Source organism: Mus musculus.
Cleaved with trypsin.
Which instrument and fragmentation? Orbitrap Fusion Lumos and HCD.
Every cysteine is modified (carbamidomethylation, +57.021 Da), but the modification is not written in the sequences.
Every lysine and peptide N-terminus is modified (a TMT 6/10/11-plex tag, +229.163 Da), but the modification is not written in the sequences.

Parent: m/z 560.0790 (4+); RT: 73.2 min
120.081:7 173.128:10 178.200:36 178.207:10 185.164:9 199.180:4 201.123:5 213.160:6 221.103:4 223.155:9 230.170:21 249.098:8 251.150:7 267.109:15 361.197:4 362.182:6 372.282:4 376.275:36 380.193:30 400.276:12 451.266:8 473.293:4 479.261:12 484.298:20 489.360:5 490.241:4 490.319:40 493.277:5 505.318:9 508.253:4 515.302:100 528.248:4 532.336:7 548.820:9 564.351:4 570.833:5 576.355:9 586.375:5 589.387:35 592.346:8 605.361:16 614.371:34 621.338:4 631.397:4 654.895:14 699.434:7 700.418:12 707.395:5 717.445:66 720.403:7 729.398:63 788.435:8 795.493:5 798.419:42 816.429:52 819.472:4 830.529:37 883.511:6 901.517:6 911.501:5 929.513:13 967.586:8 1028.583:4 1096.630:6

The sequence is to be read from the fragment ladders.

The precursor is at m/z 560.0790, its charge is 4+, and its neutral mass is 2236.287 Da.

y series, reading in from the C-terminus, initial value water plus a proton (19.018):
y1 376.275: +357.257 = K(+229.16)
y2 490.319: +114.044 = N
y3 589.387: +99.068 = V
y4 717.445: +128.058 = Q
y5 830.529: +113.084 = L/I
y6 967.586: +137.057 = H
y7 1096.630: +129.044 = E
Delta mass, final y ion to intact peptide (MH+): 1140.66 = an unresolved gap

b series read N-terminus first; origin at a proton (1.007):
b2 400.276: +399.269 = a gap that fits A + V, or G + L/I, after taking off the terminal +229.16 (order open)
b3 515.302: +115.026 = D
b4 614.371: +99.069 = V
b5 729.398: +115.027 = D
b6 816.429: +87.031 = S
b7 929.513: +113.084 = L/I
b8 1028.583: +99.070 = V

From b 1028.583, y 1096.630 and the neutral mass: 113.09 = L/I

Reading, N- to C-terminus: <gap 399.269>DVDSLVLEHLQVNK (unresolved stretches are given as masses). L stands for leucine or isoleucine, which have the same mass.

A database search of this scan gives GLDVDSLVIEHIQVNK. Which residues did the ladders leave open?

Gap 399.269 -> [TMT6plex]-GL (399.268)
Peptide mass: 2236.283 Da (calculated).

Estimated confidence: 99%
Ion assignments:
173.128: internal-SL-CO
185.164: internal-LV-CO
201.123: internal-SL
213.160: internal-LV
223.155: internal-HI-CO
230.170: intact tag
249.098: internal-EH-H2O
251.150: internal-HI
267.109: internal-EH
362.182: internal-IEH-H2O
372.282: a2
376.275: y1
380.193: internal-IEH
400.276: b2
473.293: y2-NH3
479.261: internal-VIEH
484.298: y6++
490.319: y2
493.277: internal-IEHI
508.253: internal-EHIQ
515.302: b3
548.820: y7++
586.375: a4
589.387: y3
605.361: y8++
614.371: b4
654.895: y9++
699.434: y4-H2O
700.418: y4-NH3
717.445: y4
729.398: b5
788.435: a6
798.419: b6-H2O
816.429: b6
830.529: y5
901.517: a7
911.501: b7-H2O
929.513: b7
967.586: y6
1028.583: b8
1096.630: y7